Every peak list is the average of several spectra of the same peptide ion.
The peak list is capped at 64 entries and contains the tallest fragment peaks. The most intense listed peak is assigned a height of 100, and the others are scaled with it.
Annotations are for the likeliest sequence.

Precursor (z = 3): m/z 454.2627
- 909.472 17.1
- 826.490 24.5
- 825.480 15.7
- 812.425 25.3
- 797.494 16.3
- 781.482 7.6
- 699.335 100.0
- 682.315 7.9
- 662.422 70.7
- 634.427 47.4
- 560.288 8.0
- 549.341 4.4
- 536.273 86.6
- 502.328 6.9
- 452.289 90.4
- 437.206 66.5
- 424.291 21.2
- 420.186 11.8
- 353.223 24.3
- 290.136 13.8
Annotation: y2 +DR = 290.14, y3 +F = 437.21, y4 +V = 536.27, y5 +Y = 699.34, y6 +L = 812.43, y7 +P = 909.47, b3 +RPV = 353.22, b4 +V = 452.29, b5 +P = 549.34, b6 +L = 662.42, b7 +Y = 825.48, y3-NH3 = 420.19, y5-NH3 = 682.32, a4 = 424.29, a6 = 634.43, a7 = 797.49
Best candidate: RPVVPLYVFDR, 99%
Modifications: none
Explained intensity: 93%
Backbone bonds with an ion: 7 of 10
Stretches of unproven order: R1-V3, D10-R11

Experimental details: The sample was prepared from Zea mays. The fragments were produced by CID.